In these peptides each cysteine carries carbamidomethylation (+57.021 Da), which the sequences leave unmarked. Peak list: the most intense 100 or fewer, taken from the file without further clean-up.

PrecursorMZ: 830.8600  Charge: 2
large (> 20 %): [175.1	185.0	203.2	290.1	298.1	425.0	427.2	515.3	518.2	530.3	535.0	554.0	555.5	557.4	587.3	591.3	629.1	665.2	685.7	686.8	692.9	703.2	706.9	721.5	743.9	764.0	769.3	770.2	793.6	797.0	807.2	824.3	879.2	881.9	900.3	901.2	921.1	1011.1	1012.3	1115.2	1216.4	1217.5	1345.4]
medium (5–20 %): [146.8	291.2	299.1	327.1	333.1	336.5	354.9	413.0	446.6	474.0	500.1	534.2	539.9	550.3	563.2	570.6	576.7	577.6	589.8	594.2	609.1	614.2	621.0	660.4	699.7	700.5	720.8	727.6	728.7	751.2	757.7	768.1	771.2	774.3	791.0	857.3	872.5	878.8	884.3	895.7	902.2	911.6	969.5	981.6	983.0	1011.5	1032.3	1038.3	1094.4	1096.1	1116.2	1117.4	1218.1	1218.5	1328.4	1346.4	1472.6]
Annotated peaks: 175.1: y1+ or a2+, 185.0: b2-H2O+, 203.2: b2+, 290.1: y2+, 298.1: b3-H2O+, 427.2: b4-H2O+, 518.2: a5+, 665.2: y5-NH3+, 751.2: y6-H2O+, 769.3: y6+, 900.3: y7+, 1115.2: y9+, 1116.2: y9+ isotope, 1216.4: y10+, 1217.5: y10+ isotope, 1345.4: y11+, 1346.4: y11+ isotope
Assignment: TTIETSQMSNYDDR - 99%
Error: +0.5 ppm | Intensity explained: 23% | Bond coverage: 7 of 13 | Source protein: CpcD phycobilisome linker-like (Tery_0986, Q117F8) | Neutral mass: 1659.705 Da | Order not shown by the fragments: S6-Q7, S9-D12, D13-R14

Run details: The material is from Trichodesmium erythraeum IMS101. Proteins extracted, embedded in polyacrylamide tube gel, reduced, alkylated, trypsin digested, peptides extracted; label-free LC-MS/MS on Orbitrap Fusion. Recorded for this sample: strain: IMS101. The protein sample was treated with trypsin for digestion. The peptides were measured on Orbitrap Fusion. Fragment masses are of low resolution, good to about 0.5 m/z.